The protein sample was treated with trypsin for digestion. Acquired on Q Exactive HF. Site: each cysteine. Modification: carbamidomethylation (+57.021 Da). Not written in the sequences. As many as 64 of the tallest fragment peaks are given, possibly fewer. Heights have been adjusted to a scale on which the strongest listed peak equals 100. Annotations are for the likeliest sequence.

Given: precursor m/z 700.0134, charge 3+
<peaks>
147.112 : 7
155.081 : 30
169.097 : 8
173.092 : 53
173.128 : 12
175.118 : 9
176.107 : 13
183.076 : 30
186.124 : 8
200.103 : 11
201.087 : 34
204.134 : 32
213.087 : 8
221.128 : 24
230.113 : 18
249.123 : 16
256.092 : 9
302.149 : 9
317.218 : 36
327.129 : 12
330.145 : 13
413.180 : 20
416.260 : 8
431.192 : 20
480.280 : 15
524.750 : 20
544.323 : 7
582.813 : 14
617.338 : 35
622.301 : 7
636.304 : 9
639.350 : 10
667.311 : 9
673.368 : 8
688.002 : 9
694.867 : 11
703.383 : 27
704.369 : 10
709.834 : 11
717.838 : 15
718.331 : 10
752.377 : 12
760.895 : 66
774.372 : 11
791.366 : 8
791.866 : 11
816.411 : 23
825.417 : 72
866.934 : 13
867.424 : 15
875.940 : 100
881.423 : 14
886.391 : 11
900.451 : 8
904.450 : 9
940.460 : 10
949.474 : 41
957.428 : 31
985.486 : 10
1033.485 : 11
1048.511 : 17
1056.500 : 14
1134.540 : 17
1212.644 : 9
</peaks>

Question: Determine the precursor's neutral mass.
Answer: 2097.018 Da, the result of (m/z minus 1.00728) times 3.

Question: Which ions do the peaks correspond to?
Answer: 147.112 y1, 173.092 a2, 183.076 b2-H2O, 186.124 y2-H2O, 201.087 b2, 204.134 y2, 221.128 internal FT-CO, 249.123 internal FT, 317.218 y3, 330.145 b3-H2O, 431.192 b4-H2O, 480.280 y4, 582.813 y9++, 617.338 y5, 639.350 y10++, 694.867 y11-NH3++, 703.383 y11++, 752.377 y12-NH3++, 760.895 y12++, 816.411 y13-H2O++, 825.417 y13++, 866.934 y14-H2O++, 867.424 y14-NH3++, 875.940 y14++, 949.474 y15++

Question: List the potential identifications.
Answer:
  EAFTEDQIYRIDHYLGK | 99%

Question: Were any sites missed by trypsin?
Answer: Yes, 1: after R10.

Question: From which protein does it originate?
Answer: Glucose-6-phosphate 1-dehydrogenase (zwf, A0ABN3ZDJ3), residues 168 to 184.

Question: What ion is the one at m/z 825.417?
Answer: Peak at m/z 825.417, assigned y13++: the last 13 residues (EDQIYRIDHYLGK), charge 2+.

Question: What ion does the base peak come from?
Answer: m/z 875.940 represents y14++, namely the last 14 residues (TEDQIYRIDHYLGK), charge 2+.